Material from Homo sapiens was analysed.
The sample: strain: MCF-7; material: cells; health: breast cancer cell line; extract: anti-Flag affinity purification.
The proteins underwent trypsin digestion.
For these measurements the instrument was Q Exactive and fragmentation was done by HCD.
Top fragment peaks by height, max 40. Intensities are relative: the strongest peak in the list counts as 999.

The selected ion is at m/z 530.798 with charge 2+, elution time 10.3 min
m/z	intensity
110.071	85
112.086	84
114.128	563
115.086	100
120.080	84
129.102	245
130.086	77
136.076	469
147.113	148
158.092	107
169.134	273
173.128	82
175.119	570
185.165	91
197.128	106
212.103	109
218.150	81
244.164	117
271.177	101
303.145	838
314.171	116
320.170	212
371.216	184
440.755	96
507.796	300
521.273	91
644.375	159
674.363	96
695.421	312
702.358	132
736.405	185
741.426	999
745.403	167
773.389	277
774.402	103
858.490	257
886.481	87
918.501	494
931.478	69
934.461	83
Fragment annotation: [(112.086, "Imm-R-NH3"), (136.076, "Imm-Y"), (158.092, "y1-NH3"), (175.119, "y1"), (271.177, "y2-NH3"), (303.145, "b2-NH3"), (314.171, "y6-NH3++"), (320.170, "b2"), (371.216, "y7++"), (440.755, "y8-NH3++"), (644.375, "y6"), (674.363, "a6"), (702.358, "b6"), (741.426, "y7"), (745.403, "a7"), (773.389, "b7"), (886.481, "b8")]
Potential peptides:
#1 YRPGT(fo)VALR (probable, 85%)
Formula: C47H77N15O13
Calculated monoisotopic mass: 1059.5825 Da
Matched intensity: 54%
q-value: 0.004
Neutral mass: 1059.581 Da
Stretches of unproven order: Y1-R2, G4-V6